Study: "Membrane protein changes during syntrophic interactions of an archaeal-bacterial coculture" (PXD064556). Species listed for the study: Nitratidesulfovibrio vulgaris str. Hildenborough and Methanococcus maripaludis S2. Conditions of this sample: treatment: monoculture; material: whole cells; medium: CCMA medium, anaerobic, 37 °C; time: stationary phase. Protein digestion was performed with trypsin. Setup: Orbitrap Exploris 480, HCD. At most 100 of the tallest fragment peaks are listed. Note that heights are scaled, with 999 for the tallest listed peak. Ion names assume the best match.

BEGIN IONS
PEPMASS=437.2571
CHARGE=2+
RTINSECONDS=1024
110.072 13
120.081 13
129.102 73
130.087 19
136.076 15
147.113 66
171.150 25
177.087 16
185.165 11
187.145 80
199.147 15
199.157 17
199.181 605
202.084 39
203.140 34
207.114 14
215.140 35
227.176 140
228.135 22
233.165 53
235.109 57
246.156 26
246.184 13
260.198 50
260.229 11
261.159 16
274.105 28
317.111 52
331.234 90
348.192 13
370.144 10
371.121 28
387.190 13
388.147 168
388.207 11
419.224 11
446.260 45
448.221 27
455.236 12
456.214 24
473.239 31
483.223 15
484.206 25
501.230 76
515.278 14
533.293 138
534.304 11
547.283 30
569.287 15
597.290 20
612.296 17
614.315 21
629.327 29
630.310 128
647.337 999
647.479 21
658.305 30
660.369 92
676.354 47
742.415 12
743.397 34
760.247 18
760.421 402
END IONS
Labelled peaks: 147.11 y1; 260.20 y2; 331.23 y3; 446.26 y4; 533.29 y5; 647.34 y6; 760.42 y7; 227.18 b2; 614.32 b6; 129.10 y1-H2O; 130.09 y1-NH3; 515.28 y5-H2O; 629.33 y6-H2O; 630.31 y6-NH3; 742.42 y7-H2O; 743.40 y7-NH3; 597.29 b6-NH3; 199.18 a2; 202.08 NS internal; 228.14 LN internal; 274.11 SDA internal; 317.11 NSD internal; 387.19 SDAL internal; 388.15 NSDA internal
Peptide call: LLNSDALK (near certain)
Elemental formula: C38H68N10O13; Calculated mass: 872.4967 Da; Matched intensity: 76%; Cleavages seen: 7 of 7; Protein: S-adenosylmethionine synthase (mat, P0CW63); Protein's organism: Methanococcus maripaludis; Residues the ladder does not order: none